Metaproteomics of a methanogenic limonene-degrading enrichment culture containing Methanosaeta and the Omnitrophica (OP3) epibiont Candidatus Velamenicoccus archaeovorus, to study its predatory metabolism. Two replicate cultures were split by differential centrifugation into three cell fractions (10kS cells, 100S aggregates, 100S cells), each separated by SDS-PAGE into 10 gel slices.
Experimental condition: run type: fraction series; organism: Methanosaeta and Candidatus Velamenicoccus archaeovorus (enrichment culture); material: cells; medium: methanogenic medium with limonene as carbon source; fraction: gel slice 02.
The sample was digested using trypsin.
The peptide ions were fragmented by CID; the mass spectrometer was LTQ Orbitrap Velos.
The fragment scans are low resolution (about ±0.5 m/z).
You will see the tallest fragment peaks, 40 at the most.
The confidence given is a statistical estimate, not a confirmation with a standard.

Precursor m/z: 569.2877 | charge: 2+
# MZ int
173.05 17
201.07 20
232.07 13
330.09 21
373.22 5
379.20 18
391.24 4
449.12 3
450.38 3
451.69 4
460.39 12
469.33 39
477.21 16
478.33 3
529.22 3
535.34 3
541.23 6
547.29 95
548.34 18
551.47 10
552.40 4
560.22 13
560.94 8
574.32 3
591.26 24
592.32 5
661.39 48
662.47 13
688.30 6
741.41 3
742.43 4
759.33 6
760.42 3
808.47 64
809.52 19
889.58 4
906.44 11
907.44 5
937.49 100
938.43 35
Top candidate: SIEFNPAFGR
Chance of being right: 99%
Modifications: none
Formula: C52H76N14O15
Calculated monoisotopic mass: 1136.5615 Da
Precursor mass error: -0.5 ppm
Explained intensity: 93%
Bonds covered: 7 of 9
Order taken from the database: S1-I2, G9-R10
Fragment matches:
* 173.05 = a2
* 201.07 = b2
* 232.07 = y2
* 330.09 = b3
* 379.20 = y3
* 450.38 = y4
* 460.39 = y8-H2O^2+
* 469.33 = y8^2+
* 477.21 = b4
* 478.33 = b4 isotope
* 529.22 = y5-H2O
* 547.29 = y5
* 548.34 = y5 isotope
* 560.22 = prec-H2O^2+
* 574.32 = b5-NH3
* 591.26 = b5
* 592.32 = b5 isotope
* 661.39 = y6
* 662.47 = y6 isotope
* 688.30 = b6
* 741.41 = b7-H2O
* 742.43 = b7-NH3
* 759.33 = b7
* 760.42 = b7 isotope
* 808.47 = y7
* 809.52 = y7 isotope
* 906.44 = b8
* 907.44 = b8 isotope
* 937.49 = y8
* 938.43 = y8 isotope